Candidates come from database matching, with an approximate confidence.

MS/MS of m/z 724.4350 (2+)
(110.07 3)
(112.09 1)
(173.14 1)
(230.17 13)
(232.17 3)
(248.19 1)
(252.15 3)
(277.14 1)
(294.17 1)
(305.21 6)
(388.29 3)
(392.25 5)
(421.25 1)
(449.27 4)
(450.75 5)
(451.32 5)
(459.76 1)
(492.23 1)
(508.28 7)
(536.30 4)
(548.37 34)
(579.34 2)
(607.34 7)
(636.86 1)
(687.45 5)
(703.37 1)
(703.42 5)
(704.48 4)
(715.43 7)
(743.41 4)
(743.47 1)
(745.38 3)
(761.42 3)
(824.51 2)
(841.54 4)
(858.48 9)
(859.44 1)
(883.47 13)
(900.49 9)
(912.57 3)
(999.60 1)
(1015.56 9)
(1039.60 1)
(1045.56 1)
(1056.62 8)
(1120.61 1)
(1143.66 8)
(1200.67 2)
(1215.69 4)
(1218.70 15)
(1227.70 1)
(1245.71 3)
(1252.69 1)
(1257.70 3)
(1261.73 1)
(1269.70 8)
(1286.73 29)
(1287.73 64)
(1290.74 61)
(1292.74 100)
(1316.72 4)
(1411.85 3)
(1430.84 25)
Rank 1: (tmtpro)-SGSAHRPK(tmtpro)
Posterior probability: 99%
Chemical formula: C50[13C]14H108N16[15N]4O17; Calculated mass: 1446.8552 Da; Error: +0.1 ppm; Matched intensity: 24%; Bond coverage: 7 of 7; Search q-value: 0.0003; Protein's organism: Homo sapiens
Matched peaks:
110.07  imm(H)
112.09  imm(R-NH3)
305.21  cleaved tag
392.25  b1+
449.27  b2+
450.75  b6++
451.32  y1+
536.30  b3+
548.37  y2+
579.34  a4+
607.34  b4+
687.45  y3-NH3+
704.48  y3+
715.43  p-H2O++
824.51  y4-NH3+
841.54  y4+
883.47  b6-NH3+
900.49  b6+
912.57  y5+
999.60  y6+
1039.60  y7-NH3+
1056.62  y7+

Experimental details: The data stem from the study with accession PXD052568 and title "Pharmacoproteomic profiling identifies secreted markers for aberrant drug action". The sample is from Homo sapiens. Secretome or cell samples prepared by SP3 with trypsin/LysC digestion, TMT or TMTpro labelling, and high-pH reversed-phase fractionation. Nano-LC C18 (50 cm) separation, data-dependent HCD on Q Exactive or Orbitrap Fusion Lumos. The sample: strain: HepaRG. Digest: trypsin.